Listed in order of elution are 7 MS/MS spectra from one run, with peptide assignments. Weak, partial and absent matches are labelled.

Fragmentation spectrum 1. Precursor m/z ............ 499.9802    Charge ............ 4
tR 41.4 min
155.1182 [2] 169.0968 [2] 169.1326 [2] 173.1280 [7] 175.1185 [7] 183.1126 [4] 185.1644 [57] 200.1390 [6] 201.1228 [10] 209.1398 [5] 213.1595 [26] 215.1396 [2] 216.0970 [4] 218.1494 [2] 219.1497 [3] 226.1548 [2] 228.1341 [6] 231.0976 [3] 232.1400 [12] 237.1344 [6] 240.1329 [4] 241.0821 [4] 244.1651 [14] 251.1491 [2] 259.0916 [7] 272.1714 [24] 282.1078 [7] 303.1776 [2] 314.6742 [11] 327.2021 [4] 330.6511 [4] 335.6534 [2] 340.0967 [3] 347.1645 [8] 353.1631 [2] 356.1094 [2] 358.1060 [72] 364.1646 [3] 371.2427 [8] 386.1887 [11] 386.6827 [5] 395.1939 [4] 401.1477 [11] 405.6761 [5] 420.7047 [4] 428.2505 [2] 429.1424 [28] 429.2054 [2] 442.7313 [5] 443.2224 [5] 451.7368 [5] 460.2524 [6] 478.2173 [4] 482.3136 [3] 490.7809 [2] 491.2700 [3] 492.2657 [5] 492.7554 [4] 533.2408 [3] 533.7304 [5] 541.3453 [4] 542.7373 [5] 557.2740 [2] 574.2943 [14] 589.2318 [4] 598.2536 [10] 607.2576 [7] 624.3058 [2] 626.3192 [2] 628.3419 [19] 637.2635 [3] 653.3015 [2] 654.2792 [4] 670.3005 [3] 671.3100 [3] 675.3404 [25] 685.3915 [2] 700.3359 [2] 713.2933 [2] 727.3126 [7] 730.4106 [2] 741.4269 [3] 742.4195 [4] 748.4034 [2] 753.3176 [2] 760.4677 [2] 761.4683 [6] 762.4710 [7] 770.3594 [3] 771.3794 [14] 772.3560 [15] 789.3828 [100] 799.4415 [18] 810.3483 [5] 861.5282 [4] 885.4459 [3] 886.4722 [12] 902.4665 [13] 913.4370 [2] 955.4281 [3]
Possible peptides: {"QKN(+0.98)GQNLEEDLGHC(+57.02)EPK": "65%", "Q(+0.98)KNGQNLEEDLGHC(+57.02)EPK": "20%"}
Ion assignments (top candidate): y2-H2O 226.1548, b2-NH3 240.1329, y2 244.1651, y5²⁺ 335.6534, y6²⁺ 364.1646, y7²⁺ 420.7047, b4 429.2054, y8²⁺ 478.2173, y4 533.2408, y9-H2O²⁺ 533.7304, y9²⁺ 542.7373, b5 557.2740, y10-H2O²⁺ 598.2536, y10²⁺ 607.2576, b6-H2O 653.3015, b6-NH3 654.2792, y5 670.3005, b6 671.3100, y6 727.3126, a8 885.4459, b8 913.4370, y8 955.4281

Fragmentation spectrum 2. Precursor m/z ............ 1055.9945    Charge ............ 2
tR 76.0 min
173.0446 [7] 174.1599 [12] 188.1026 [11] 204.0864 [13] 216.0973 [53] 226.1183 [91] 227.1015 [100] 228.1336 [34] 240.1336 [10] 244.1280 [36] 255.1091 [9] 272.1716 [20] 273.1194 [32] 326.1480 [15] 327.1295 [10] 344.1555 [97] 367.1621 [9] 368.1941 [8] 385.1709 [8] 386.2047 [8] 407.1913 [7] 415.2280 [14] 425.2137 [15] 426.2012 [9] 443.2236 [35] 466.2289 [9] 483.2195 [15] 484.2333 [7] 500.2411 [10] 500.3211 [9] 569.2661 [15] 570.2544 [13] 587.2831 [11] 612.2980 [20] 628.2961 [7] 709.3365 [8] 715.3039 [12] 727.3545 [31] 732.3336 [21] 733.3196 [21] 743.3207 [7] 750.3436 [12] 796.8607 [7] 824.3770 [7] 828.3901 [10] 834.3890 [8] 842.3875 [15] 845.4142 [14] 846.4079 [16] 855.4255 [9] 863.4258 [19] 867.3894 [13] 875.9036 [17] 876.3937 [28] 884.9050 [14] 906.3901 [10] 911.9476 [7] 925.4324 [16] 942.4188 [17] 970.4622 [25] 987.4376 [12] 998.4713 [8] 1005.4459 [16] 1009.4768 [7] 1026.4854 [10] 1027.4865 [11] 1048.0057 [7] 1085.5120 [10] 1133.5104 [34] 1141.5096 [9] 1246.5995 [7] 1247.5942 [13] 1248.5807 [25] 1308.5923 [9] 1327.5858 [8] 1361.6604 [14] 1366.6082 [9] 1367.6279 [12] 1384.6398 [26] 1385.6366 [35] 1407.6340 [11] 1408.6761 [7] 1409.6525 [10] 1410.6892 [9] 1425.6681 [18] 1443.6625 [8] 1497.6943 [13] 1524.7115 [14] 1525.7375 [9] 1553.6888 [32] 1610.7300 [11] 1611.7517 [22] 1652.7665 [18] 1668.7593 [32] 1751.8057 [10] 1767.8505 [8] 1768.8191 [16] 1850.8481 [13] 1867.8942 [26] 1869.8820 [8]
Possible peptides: {"NTGAVGSYIYDKDPEGTVQP": "99%"}
Ion assignments: a2 188.1026, b2 216.0973, y2-H2O 226.1183, y2-NH3 227.1015, internal VQ 228.1336, y2 244.1280, b3-H2O 255.1091, b3 273.1194, b4-H2O 326.1480, b4-NH3 327.1295, b4 344.1555, internal PEGT 385.1709, internal GTVQ 386.2047, internal YDK 407.1913, a5 415.2280, b5-H2O 425.2137, b5-NH3 426.2012, b5 443.2236, b6-NH3 483.2195, y5-NH3 484.2333, b6 500.2411, b7-H2O 569.2661, b7-NH3 570.2544, b7 587.2831, y6-H2O 612.2980, y7 727.3545, b8-H2O 732.3336, b8-NH3 733.3196, b8 750.3436, b15-H2O²⁺ 796.8607, y8-H2O 824.3770, b16²⁺ 834.3890, y8 842.3875, b9-H2O 845.4142, b9-NH3 846.4079, b9 863.4258, b17-H2O²⁺ 875.9036, b17-NH3²⁺ 876.3937, b17²⁺ 884.9050, b18-H2O²⁺ 925.4324, b19²⁺ 998.4713, b10-NH3 1009.4768, b10 1026.4854, b10 M+1 1027.4865, y10 1085.5120, b11 1141.5096, y11 1248.5807, y12 1361.6604, b13-H2O 1366.6082, b13-NH3 1367.6279, b13 1384.6398, b13 M+1 1385.6366, y13 1524.7115, b15 1610.7300, y14 1611.7517, y15 1668.7593, b17-NH3 1751.8057, y16 1767.8505, b17 1768.8191, b18-NH3 1850.8481, b18 1867.8942

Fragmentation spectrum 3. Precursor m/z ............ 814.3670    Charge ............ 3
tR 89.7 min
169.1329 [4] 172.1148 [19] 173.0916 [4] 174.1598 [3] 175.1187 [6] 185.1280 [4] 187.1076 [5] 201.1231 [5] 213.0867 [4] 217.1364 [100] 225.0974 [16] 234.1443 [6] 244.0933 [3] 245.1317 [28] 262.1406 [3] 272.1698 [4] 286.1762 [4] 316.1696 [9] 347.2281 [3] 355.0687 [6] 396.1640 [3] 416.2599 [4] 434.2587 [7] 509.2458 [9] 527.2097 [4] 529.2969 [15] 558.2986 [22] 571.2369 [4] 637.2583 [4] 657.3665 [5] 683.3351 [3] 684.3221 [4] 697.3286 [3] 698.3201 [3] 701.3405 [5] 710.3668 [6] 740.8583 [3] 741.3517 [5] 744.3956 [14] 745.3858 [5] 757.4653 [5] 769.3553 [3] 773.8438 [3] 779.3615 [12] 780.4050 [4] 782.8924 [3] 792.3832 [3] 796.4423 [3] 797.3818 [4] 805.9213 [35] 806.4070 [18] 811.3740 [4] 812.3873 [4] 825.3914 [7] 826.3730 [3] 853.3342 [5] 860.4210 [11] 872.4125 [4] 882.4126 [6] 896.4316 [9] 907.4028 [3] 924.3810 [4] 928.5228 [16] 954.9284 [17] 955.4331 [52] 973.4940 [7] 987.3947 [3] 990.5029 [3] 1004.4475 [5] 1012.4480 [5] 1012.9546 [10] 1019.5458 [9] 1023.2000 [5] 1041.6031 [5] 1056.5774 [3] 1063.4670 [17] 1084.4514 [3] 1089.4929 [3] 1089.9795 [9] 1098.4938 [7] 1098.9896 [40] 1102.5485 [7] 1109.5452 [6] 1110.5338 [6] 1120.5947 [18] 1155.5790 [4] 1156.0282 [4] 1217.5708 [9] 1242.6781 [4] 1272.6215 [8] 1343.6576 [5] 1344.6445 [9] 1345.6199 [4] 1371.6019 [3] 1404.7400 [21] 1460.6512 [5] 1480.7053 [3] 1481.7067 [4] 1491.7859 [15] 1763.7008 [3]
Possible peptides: {"MIATDPDDTHAYN(+0.98)VADFESLSK": "40%", "MIATDPDDTHAYNVADFESLSK via the M+1 peak": "20%"}
Ion assignments (top candidate): a2 217.1364, y2 234.1443, b2 245.1317, internal IAT 286.1762, b3 316.1696, y3 347.2281, y4 434.2587, internal PDDTHA 637.2583, y6 710.3668, y13²⁺ 741.3517, y7 825.3914, y8 896.4316, y17²⁺ 955.4331, y18²⁺ 1012.9546, y19²⁺ 1063.4670, y20-H2O²⁺ 1089.9795, y20²⁺ 1098.9896, y10 1110.5338, y12 1344.6445, y13 1481.7067

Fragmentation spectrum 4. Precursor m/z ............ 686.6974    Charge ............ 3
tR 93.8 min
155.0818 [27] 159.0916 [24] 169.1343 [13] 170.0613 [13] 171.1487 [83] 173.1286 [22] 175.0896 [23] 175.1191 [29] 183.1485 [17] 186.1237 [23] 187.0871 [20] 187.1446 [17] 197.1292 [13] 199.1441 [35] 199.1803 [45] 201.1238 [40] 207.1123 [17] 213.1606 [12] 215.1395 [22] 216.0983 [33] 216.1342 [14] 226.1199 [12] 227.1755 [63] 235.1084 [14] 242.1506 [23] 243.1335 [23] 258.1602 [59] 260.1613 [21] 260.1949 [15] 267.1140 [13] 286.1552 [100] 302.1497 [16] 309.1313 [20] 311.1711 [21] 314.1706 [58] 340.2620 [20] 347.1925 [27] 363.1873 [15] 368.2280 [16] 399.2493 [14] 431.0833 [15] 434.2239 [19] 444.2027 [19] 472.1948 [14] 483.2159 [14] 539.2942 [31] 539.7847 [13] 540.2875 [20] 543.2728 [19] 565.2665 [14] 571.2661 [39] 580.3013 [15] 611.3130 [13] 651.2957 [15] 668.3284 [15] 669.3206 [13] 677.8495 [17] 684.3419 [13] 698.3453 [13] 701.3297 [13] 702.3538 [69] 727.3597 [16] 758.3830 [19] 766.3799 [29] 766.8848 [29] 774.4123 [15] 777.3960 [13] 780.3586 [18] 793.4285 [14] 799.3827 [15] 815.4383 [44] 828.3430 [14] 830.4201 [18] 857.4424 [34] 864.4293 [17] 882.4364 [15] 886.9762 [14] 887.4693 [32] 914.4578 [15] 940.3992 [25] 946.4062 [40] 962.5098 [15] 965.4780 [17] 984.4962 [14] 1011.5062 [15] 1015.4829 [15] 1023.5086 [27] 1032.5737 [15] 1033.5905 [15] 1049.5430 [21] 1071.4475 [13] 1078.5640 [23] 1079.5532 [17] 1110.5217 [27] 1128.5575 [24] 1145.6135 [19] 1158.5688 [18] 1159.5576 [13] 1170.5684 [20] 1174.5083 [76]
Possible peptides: {"VWIKPGAEQSFLYGNHVL": "99%"}
Ion assignments: imm W 159.0916, y2-H2O 213.1606, internal PGA 226.1199, a2 258.1602, b2 286.1552, internal GNH 309.1313, y3 368.2280, internal YGNH 472.1948, internal PGAEQ 483.2159, y5 539.2942, b10-H2O²⁺ 539.7847, b10-NH3²⁺ 540.2875, y10-H2O²⁺ 580.3013, y6 702.3538, y14²⁺ 766.3799, y14²⁺ M+1 766.8848, y7 815.4383, y15²⁺ 830.4201, y16²⁺ 886.9762, b16²⁺ 914.4578, y8 962.5098, y9 1049.5430, b10-H2O 1078.5640, b10-NH3 1079.5532

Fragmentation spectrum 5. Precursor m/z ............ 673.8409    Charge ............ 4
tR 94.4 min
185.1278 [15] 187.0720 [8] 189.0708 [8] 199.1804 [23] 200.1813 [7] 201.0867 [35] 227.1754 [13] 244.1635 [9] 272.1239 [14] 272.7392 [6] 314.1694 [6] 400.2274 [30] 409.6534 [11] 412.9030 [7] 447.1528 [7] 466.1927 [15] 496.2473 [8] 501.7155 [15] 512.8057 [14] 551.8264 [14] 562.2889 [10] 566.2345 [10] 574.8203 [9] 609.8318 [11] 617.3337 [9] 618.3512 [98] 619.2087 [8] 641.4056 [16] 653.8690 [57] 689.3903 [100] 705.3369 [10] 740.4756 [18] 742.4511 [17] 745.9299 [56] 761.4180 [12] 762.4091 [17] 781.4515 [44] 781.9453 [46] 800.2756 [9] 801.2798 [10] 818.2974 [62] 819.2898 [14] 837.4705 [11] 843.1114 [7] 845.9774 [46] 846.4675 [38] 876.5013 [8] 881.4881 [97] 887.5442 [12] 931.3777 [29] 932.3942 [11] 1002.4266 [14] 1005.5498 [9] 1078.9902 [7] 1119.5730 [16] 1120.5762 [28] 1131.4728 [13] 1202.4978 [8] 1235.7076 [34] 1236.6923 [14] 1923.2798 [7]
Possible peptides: {"MGEEGDQAIAEALAAPNHFVLKPQR": "99%"}
Ion assignments: internal AI 185.1278, internal GE 187.0720, b2 189.0708, internal AE 201.0867, internal AEA 272.1239, internal IAE 314.1694, y3 400.2274, b4 447.1528, y8²⁺ 512.8057, y10-NH3²⁺ 609.8318, y10²⁺ 618.3512, b6 619.2087, y5 641.4056, y11²⁺ 653.8690, y12²⁺ 689.3903, y6 740.4756, y13²⁺ 745.9299, y14²⁺ 781.4515, b8-H2O 800.2756, b8-NH3 801.2798, b8 818.2974, y15-NH3²⁺ 837.4705, y15²⁺ 845.9774, y16²⁺ 881.4881, y7 887.5442, b9 931.3777, b10 1002.4266, b11 1131.4728, b12 1202.4978, y10 1235.7076

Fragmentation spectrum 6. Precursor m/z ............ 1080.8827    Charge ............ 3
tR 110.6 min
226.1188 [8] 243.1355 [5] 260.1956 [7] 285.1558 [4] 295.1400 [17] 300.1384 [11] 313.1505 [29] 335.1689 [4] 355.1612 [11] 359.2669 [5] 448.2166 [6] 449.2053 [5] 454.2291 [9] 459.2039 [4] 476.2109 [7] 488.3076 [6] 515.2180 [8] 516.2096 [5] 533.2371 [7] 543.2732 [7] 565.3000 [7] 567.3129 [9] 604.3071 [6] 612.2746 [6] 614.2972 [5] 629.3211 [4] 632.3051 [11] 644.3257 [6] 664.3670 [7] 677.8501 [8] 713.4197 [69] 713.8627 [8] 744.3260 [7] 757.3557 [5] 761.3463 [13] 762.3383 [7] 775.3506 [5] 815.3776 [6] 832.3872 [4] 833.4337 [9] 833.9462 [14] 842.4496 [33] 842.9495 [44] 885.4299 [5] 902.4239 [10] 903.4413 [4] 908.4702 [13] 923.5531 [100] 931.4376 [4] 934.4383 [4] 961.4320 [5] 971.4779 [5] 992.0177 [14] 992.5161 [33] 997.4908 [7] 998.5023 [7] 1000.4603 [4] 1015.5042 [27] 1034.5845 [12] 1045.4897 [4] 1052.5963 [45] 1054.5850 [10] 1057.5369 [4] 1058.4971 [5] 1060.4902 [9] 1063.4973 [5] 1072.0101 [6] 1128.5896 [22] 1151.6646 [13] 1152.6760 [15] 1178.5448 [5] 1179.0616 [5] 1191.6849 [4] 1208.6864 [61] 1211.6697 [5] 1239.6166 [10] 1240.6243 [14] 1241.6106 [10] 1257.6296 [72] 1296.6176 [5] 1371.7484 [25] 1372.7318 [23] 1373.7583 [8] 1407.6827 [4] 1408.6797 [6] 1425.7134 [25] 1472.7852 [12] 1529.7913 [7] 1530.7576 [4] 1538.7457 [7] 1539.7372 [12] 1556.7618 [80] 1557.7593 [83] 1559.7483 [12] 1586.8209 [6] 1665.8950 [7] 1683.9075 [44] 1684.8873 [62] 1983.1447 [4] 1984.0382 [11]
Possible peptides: {"KDEGLTNGSILEPAMPNTYGVEPLPQEVLK via the M+1 peak": "55%", "KDEGLTNGSILEPAMPN(+0.98)TYGVEPLPQEVLK": "30%"}
Ion assignments (top candidate): b2-H2O 226.1188, internal LE 243.1355, y2 260.1956, internal PNT-H2O 295.1400, internal PAM 300.1384, internal PNT 313.1505, b3-H2O 355.1612, y3 359.2669, internal YGVE 449.2053, internal PQEV 454.2291, internal PNTY 476.2109, y4 488.3076, internal PNTYG 533.2371, b5 543.2732, internal PLPQE 565.3000, internal PQEVL 567.3129, b12²⁺ 629.3211, internal PNTYGV 632.3051, b6 644.3257, internal PLPQEV 664.3670, b13²⁺ 677.8501, y6 713.4197, b8 815.3776, y15-H2O²⁺ 833.4337, y15-NH3²⁺ 833.9462, y15²⁺ 842.4496, y15²⁺ M+1 842.9495, b9 902.4239, y8 923.5531, y18²⁺ 992.0177, y18²⁺ M+1 992.5161, b10-H2O 997.4908, b10-H2O M+1 998.5023, b10 1015.5042, y9-H2O 1034.5845, y9 1052.5963, b11 1128.5896, y10 1151.6646, y10 M+1 1152.6760, y11 1208.6864, b12-H2O 1239.6166, b12-NH3 1240.6243, b12 1257.6296, y12 1371.7484, b14-NH3 1408.6797, b14 1425.7134, y13 1472.7852, b15-H2O 1538.7457, b15-NH3 1539.7372, b15 1556.7618, b15 M+1 1557.7593, y14 1586.8209, y15-H2O 1665.8950, y15 1683.9075

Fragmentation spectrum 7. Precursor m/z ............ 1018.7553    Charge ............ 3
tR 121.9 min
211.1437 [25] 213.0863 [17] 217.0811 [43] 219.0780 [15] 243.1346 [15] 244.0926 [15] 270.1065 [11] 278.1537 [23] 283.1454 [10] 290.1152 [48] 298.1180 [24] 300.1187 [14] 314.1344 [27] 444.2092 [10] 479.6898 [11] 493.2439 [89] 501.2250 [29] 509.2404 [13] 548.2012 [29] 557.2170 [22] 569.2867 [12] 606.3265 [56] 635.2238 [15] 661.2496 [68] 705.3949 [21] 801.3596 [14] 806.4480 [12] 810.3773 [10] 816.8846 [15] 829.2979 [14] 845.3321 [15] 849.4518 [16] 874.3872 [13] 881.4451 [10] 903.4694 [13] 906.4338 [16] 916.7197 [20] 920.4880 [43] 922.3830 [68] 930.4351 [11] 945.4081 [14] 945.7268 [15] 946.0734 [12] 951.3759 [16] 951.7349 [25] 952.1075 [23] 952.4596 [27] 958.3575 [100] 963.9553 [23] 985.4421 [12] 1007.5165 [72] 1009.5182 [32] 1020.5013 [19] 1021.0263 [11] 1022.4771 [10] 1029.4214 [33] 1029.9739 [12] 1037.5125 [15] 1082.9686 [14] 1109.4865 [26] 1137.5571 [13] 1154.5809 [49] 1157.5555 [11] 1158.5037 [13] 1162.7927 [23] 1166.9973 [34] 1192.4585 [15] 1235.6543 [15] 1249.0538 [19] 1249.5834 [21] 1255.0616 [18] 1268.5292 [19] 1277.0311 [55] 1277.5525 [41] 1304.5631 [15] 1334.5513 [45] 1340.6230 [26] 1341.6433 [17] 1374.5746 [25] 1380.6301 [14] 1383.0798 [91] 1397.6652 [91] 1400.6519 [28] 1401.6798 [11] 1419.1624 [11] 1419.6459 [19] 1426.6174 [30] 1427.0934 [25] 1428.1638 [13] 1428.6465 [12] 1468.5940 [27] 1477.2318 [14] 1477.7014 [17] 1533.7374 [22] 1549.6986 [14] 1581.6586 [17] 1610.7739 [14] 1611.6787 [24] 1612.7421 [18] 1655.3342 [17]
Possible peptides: {"MASPDGYDC(+57.02)YFDNVGGEFSNTVISQMK with a sodium ion in place of a proton (+21.982 Da) (unlocalised)": "90%"}
Ion assignments: internal GGE 244.0926, internal PDG 270.1065, y2 278.1537, b3 290.1152, internal SPD 300.1187, y4 493.2439, internal PDGYD 548.2012, y10-NH3²⁺ 569.2867, y5 606.3265, y6 705.3949, y7 806.4480, y16²⁺ 874.3872, y8-NH3 903.4694, y8 920.4880, y24³⁺ 922.3830, y9 1007.5165, y19²⁺ 1109.4865, y10-NH3 1137.5571, y10 1154.5809, y20-NH3²⁺ 1158.5037, y20²⁺ 1166.9973, y22-NH3²⁺ 1268.5292, y22²⁺ 1277.0311, y23²⁺ 1334.5513, y24-NH3²⁺ 1374.5746, y13-NH3 1380.6301, y24²⁺ 1383.0798, y13 1397.6652, y25²⁺ 1426.6174, y15 1610.7739

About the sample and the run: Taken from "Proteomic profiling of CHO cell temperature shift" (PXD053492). The specimen is from Cricetulus griseus. The digest was prepared with trypsin. Note that the data were acquired on Orbitrap Eclipse with HCD fragmentation.